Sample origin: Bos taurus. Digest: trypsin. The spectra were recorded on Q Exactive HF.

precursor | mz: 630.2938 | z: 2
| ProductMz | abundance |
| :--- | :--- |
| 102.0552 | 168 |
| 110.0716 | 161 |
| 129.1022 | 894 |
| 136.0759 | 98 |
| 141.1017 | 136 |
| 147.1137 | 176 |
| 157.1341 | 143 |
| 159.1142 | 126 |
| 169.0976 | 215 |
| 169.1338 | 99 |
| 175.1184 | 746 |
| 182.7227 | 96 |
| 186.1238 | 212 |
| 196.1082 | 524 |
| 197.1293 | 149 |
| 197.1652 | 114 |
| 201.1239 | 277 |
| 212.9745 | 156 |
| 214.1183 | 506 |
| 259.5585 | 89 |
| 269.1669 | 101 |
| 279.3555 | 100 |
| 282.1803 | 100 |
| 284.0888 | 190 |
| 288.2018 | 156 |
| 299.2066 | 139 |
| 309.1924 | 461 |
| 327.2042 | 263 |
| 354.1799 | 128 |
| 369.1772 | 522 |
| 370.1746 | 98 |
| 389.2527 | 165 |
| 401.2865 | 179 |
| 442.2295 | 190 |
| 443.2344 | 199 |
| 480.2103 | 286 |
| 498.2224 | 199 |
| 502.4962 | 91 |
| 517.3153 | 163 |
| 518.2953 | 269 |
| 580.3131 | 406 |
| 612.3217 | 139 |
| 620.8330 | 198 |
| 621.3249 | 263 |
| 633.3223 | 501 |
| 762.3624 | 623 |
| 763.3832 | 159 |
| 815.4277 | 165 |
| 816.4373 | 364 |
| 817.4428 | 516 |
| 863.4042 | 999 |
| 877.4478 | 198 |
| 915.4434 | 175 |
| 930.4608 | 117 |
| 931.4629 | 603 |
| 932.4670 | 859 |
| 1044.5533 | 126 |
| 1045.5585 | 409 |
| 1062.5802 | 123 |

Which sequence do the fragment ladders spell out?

Precursor m/z = 630.2938, charge = 2+, neutral mass = 1258.573 Da.

From the C-terminus, the y series, with water plus one proton (19.018) as its origin:
y1 175.1184: +156.1006 = R
y2 288.2018: +113.0834 = L/I
y3 389.2527: +101.0509 = T
y4 518.2953: +129.0426 = E
y5 633.3223: +115.0270 = D
y6 762.3624: +129.0401 = E
y7 863.4042: +101.0418 = T
Spacing between the final y ion and MH+: 396.18 = a gap that this step does not resolve

The b ladder begins at 1.007 (a proton) and is read from the N-terminus:
b? 284.0888: +283.0815 = a gap that this step does not resolve
b? 498.2224: +214.1336 = a gap consistent with L/I + T

Joining the ladders at b 284.0888 and y 863.4042: 113.09 = L/I

Sequence with mass gaps: [283.0815 Da]LTEDETLR. L = Leu or Ile.

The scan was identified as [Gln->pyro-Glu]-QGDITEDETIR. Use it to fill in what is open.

283.0815 = [Gln->pyro-Glu]-QGD (calculated 283.080)
Peptide mass: 1258.568 Da (calculated).

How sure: very strong
Fragment matches: y1 (175.1184) | y2 (288.2018) | y3 (389.2527) | y4 (518.2953) | y5 (633.3223) | y6 (762.3624) | y7 (863.4042) | b3 (284.0888) | b5 (498.2224) | b5-H2O (480.2103) | immonium E (102.0552)